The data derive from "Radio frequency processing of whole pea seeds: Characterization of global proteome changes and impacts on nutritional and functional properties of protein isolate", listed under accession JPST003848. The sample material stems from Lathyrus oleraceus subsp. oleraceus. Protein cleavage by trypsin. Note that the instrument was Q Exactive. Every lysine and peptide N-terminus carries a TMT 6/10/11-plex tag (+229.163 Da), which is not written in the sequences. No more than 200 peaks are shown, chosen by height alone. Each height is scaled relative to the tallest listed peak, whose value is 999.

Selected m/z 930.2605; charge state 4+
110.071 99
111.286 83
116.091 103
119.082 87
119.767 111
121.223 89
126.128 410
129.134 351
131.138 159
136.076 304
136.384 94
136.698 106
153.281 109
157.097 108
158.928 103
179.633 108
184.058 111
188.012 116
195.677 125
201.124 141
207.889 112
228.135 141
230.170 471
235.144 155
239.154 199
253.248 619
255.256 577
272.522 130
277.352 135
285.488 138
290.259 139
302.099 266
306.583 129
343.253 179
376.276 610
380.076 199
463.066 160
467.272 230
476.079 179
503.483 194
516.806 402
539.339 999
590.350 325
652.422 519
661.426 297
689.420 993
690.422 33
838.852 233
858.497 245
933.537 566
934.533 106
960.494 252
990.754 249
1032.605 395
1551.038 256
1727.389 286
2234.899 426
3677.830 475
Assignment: FVNVPFVIADATTLTQAGYVGEDVESILYK - 0.60
Explained peaks: 126.128 = tag reporter, 129.134 = tag reporter, 131.138 = tag reporter, 136.076 = immonium Y, 230.170 = tag ion, 302.099 = int(GED), 376.276 = y1, 539.339 = y2, 590.350 = b3, 652.422 = y3, 661.426 = a4, 689.420 = b4, 690.422 = b4 M+1, 933.537 = b6, 934.533 = b6 M+1, 1032.605 = b7